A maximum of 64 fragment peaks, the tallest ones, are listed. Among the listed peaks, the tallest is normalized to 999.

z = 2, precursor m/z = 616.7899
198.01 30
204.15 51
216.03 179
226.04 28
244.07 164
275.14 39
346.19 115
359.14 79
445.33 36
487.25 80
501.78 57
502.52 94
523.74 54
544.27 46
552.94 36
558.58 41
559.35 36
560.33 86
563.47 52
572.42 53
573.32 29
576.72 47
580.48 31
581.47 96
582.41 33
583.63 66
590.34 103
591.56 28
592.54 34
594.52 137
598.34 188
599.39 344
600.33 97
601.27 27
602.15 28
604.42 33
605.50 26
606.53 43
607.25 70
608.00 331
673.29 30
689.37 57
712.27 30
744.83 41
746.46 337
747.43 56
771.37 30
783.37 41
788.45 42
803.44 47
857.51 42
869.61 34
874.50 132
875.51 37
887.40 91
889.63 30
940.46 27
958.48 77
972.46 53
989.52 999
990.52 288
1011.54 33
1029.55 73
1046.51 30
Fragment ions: y10 at 989.52; y8 at 746.46; precursor-H2O++ at 608.00; y10 isotope at 990.52; a2 at 216.03; b2 at 244.07; y9 at 874.50; y4 at 346.19; b8 at 887.40; y6 at 560.33; b4 at 487.25; b3 at 359.14; b9 at 958.48; b10 at 1029.55; y7 at 689.37; y8 isotope at 747.43; y10-NH3 at 972.46; y2 at 204.15; b5 at 544.27; y9-NH3 at 857.51; b7 at 788.45; y3 at 275.14; y9 isotope at 875.51; y5 at 445.33; b10-H2O at 1011.54; b7-NH3 at 771.37; b6 at 673.29; b9-H2O at 940.46
Peptide: (cam)-SVDQGEDVAAGK
ID confidence: 45%
Alternatives: none

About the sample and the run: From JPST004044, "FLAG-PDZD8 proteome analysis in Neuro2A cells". The biological source of the sample is Mus musculus. Sample details: strain: Neuro2A; material: cells; extract: FLAG immunoprecipitate. Proteins were subjected to digestion with trypsin. The mass spectrometer was LTQ Orbitrap. Low-resolution MS/MS; allow 0.5 m/z on fragment masses.